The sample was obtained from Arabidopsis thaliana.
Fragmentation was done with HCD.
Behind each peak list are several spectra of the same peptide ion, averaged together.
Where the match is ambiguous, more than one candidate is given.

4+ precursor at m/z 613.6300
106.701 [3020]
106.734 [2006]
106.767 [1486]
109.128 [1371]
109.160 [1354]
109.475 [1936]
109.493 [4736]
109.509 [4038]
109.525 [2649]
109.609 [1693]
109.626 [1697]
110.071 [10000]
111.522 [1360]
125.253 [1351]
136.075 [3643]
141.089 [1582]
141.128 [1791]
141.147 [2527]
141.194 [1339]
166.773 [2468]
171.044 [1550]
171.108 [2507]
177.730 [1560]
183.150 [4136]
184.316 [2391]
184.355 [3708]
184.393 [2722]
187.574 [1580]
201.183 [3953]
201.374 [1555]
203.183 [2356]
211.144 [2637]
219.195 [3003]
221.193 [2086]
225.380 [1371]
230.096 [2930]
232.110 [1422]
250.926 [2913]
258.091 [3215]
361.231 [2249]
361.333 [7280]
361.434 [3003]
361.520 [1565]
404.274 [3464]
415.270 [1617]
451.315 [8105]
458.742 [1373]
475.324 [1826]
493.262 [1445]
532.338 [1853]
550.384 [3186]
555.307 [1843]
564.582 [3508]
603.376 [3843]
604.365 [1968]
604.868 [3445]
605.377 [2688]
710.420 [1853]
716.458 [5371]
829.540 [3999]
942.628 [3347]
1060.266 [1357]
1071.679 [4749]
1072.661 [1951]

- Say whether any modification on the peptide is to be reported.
  Yep: an iTRAQ 8-plex tag on the N-terminus, carbamidomethylation on C15 and an iTRAQ 8-plex tag on K17.

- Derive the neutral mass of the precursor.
  The neutral mass is 2450.491 Da, from (m/z − 1.00728) × 4.

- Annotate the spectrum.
  451.315 → y1
550.384 → y2
710.420 → y3
404.274 → b1
475.324 → b2
532.338 → b3
603.376 → b4
716.458 → b5
829.540 → b6
942.628 → b7
1071.679 → b8
604.868 → b9^2+
110.071 → immonium H
605.377 → b9^2+ M+1

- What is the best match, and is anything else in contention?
  (itraq8)-VAGALLIEHPLILPC(cam)VK(itraq8)
Reliability: confident

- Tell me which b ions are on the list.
  b1, b2, b3, b4, b5, b6, b7, b8 and b9.

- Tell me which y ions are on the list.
  y1, y2 and y3.

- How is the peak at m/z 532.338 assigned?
  m/z 532.338, ion b3, the first 3 residues (VAG), charge 1+.